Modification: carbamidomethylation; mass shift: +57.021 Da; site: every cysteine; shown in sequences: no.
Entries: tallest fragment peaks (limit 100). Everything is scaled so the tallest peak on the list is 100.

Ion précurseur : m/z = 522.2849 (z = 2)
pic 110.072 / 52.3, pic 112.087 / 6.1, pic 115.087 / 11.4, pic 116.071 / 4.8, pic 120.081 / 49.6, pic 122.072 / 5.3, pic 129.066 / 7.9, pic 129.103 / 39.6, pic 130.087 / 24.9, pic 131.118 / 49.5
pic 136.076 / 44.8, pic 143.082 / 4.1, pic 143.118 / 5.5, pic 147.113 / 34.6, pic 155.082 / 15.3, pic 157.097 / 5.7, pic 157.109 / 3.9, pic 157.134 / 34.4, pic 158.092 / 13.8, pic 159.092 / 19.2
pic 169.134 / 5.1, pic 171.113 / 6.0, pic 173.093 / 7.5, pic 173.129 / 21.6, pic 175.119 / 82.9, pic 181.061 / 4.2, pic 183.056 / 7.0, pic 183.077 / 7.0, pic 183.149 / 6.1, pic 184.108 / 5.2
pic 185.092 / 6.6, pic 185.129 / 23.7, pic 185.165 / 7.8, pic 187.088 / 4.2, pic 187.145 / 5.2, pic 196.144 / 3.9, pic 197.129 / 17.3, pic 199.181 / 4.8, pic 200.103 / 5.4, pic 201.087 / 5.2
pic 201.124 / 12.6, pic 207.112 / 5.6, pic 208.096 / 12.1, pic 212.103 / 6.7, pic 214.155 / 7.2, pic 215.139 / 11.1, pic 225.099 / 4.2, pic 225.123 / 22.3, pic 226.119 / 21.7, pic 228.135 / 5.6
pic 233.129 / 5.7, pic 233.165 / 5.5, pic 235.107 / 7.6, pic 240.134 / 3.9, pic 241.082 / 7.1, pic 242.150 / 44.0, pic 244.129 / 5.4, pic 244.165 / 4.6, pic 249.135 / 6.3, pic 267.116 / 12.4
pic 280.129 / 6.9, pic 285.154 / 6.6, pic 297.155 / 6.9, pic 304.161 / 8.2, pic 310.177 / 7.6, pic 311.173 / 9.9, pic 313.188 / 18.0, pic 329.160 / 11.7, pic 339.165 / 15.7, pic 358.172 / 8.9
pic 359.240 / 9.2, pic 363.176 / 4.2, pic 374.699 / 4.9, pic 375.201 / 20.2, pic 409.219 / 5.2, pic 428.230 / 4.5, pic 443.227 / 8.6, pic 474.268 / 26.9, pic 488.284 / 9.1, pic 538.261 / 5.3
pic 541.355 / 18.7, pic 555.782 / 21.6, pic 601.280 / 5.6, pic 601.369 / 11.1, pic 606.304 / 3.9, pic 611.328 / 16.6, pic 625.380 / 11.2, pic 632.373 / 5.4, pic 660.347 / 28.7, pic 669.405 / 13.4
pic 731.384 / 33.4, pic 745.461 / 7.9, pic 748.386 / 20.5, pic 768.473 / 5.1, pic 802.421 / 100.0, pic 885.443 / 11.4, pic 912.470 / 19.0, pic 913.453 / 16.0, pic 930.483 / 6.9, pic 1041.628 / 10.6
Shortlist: {"LQAAWVAER": "near certain"}
Modifications: none; Molecular formula: C47H74N14O13; Theoretical neutral mass: 1042.5560 Da; Explained intensity: 35%; Backbone bonds with an ion: 8 of 8; From protein: Phosphatidylinositol 4-kinase beta (LOC118268102, A0A9R0EC43); Protein's organism: Spodoptera frugiperda; Order not fixed by the main ion series: none
Interpreted peaks: y1 = 175.119, y2 = 304.161, y3 = 375.201, y4 = 474.268, y5 = 660.347, y6 = 731.384, y7 = 802.421, y8 = 930.483, b2 = 242.150, b3 = 313.188, y1-H2O = 157.109, y1-NH3 = 158.092, y3-NH3 = 358.172, y8-H2O = 912.470, y8-NH3 = 913.453, b2-NH3 = 225.123, a2 = 214.155, internal-AAW = 329.160, internal-AAWV = 428.230, R-NH3 immonium = 112.087, W immonium = 159.092

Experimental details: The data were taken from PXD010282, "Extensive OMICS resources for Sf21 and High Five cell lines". Organisms in this study: Spodoptera frugiperda and Trichoplusia ni. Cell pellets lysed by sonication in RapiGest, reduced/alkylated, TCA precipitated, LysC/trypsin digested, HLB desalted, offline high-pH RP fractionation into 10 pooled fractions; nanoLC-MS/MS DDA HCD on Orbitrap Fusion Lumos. Sample conditions: strain: Sf21; material: cells; extract: tryptic peptides, high pH reversed-phase prefractionated; method: MaxQuant Andromeda peak list, HCD FTMS. The proteins underwent trypsin digestion. These are deconvoluted peaks, so an ion of higher charge, the precursor included, can appear at its 1+ m/z.